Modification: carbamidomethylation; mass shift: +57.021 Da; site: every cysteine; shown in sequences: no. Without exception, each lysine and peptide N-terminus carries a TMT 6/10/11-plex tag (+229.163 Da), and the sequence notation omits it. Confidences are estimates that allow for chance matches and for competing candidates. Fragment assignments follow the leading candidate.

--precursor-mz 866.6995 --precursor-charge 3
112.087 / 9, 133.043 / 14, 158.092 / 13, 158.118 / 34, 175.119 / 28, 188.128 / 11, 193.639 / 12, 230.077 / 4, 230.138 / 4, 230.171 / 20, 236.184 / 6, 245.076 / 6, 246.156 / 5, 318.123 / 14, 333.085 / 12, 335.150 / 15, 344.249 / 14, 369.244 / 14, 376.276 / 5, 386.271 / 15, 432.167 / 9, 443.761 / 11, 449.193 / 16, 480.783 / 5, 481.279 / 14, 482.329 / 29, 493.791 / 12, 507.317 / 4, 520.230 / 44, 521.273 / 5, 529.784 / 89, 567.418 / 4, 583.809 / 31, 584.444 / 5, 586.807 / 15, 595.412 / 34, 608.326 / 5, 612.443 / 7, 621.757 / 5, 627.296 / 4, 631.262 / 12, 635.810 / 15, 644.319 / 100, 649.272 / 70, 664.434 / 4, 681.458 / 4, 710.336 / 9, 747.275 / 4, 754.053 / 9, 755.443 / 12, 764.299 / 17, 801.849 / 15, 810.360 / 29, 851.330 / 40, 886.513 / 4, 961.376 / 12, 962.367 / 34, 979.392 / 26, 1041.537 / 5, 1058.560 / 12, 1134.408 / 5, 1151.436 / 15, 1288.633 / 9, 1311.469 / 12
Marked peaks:
175.119  y1
335.150  y2
449.193  y3
520.230  y4
649.272  y5
764.299  y6
851.330  y7
979.392  y8
1151.436  y10
1311.469  y11
386.271  b1
193.639  b1++
612.443  b3
886.513  b5
443.761  b5++
1058.560  b7
529.784  b7++
586.807  b8++
644.319  b9++
810.360  b12++
158.092  y1-NH3
318.123  y2-NH3
432.167  y3-NH3
631.262  y5-H2O
747.275  y6-NH3
961.376  y8-H2O
962.367  y8-NH3
1134.408  y10-NH3
482.329  b2-NH3
595.412  b3-NH3
755.443  b4-NH3
1041.537  b7-NH3
521.273  b7-NH3++
635.810  b9-NH3++
801.849  b12-NH3++
584.444  a3
230.077  internal-DN
245.076  internal-DE
333.085  internal-DCG
112.087  immonium R-NH3
133.043  immonium C(cam)
230.171  intact tag
Proposed sequence: RLLCNGDNDCGDQSDEANCR (confidence 0.99)
Calculated monoisotopic mass: 2597.0856 Da; Error: -3.4 ppm; Backbone bonds with an ion: 15 of 19; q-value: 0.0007; Protein match: Complement component C8 beta chain (C8b, Q8BH35); Position in protein: 136-155; Species: Mus musculus; Order not shown by the fragments: C4-N5, G6-D7, G11-D12

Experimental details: Source organism: Mus musculus. Conditions of this sample: strain: C57BL/6 background; material: tibialis anterior muscle; health: mixed: healthy and Duchenne muscular dystrophy models; time: 16 weeks of age; multiplexed genotypes: wild type, mdx, mdx52 (3 mice each); fraction: IEF fraction 19. The protein sample was treated with trypsin for digestion. Instrument: Q Exactive, HCD.